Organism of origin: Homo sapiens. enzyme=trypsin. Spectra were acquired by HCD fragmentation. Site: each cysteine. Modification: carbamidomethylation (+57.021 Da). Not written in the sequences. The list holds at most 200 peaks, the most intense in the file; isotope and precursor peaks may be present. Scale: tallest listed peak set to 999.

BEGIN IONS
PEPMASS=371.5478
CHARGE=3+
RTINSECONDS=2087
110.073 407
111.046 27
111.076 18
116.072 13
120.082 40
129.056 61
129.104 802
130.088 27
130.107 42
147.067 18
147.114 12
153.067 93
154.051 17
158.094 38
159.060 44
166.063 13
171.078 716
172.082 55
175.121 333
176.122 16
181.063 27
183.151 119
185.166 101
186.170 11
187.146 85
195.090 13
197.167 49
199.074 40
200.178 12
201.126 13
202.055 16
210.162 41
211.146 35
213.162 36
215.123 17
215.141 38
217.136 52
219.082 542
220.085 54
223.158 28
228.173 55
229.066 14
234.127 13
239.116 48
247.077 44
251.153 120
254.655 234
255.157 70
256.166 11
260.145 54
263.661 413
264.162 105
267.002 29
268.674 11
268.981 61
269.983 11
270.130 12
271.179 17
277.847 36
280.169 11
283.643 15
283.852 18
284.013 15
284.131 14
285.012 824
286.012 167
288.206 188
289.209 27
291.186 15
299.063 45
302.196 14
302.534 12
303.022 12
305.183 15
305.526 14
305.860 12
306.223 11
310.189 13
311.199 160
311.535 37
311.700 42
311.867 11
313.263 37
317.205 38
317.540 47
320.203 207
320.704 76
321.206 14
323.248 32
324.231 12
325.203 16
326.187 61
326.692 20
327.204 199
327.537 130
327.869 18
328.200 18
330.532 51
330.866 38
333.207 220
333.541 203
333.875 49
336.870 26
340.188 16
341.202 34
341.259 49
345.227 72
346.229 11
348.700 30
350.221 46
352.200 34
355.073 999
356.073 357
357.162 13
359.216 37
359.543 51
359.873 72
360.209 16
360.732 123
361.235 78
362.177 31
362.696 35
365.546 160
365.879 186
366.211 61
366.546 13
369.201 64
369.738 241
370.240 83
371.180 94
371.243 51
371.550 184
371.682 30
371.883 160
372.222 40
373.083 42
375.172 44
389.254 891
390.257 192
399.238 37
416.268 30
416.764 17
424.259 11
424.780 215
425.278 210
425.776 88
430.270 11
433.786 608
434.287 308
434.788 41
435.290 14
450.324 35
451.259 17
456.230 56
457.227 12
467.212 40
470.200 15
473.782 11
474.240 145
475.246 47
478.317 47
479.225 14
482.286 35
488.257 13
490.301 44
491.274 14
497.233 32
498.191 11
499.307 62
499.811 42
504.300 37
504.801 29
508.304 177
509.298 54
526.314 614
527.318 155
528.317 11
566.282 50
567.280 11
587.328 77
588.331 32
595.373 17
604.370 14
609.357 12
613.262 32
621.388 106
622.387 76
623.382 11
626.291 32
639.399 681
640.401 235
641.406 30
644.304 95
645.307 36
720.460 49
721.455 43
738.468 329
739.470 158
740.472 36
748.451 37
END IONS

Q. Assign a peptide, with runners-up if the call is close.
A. DMKVLHTIR - 99%

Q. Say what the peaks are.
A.
389.254 y3
639.399 y5
526.314 y4
433.786 y7++
219.082 a2
263.661 y4++
110.073 Imm-H
175.121 y1
738.468 y6
434.287 y7++ isotope
369.738 y6++
640.401 y5 isotope
254.655 y4-H2O++
333.207 y8+++
424.780 y7-H2O++
425.278 y7-H2O++ isotope
320.203 y5++
333.541 y8+++ isotope
390.257 y3 isotope
288.206 y2
365.879 prec-H2O+++ isotope
371.550 prec+++
508.304 y4-H2O
371.883 prec+++ isotope
311.199 y5-H2O++
365.546 prec-H2O+++
739.470 y6 isotope
527.318 y4 isotope
474.240 b4
360.732 y6-H2O++
251.153 int LH
621.388 y5-H2O
264.162 y4++ isotope
185.166 int VL-CO
425.776 y7-H2O++ 2nd isotope
187.146 int TI-CO
370.240 y6++ isotope
361.235 y6-H2O++ isotope
587.328 b5
622.387 y5-H2O isotope
320.704 y5++ isotope
255.157 y4-H2O++ isotope
499.307 y8++
366.211 prec-H2O+++ 2nd isotope
456.230 b4-H2O
228.173 int KV
260.145 int MK
220.085 a2 isotope
371.243 y3-H2O
341.259 int KVL
720.460 y6-H2O
333.875 y8+++ 2nd isotope
239.116 int HT
475.246 b4 isotope
478.317 int KVLH
350.221 int VLH
490.301 y8-H2O++
375.172 b3
247.077 b2
311.700 y5-H2O++ isotope
499.811 y8++ isotope
434.788 y7++ 2nd isotope
158.094 y1-NH3
215.141 int TI
359.216 int MKV
740.472 y6 2nd isotope
213.162 int VL
362.696 b6++
352.200 int LHT
588.331 b5 isotope
641.406 y5 2nd isotope
223.158 int LH-CO
289.209 y2 isotope
111.076 Imm-H isotope
271.179 y2-NH3
176.122 y1 isotope
229.066 b2-H2O
435.290 y7++ 3rd isotope
321.206 y5++ 2nd isotope
366.546 prec-H2O+++ 3rd isotope
357.162 b3-H2O
200.178 int KV-CO
186.170 int VL-CO isotope
528.317 y4 2nd isotope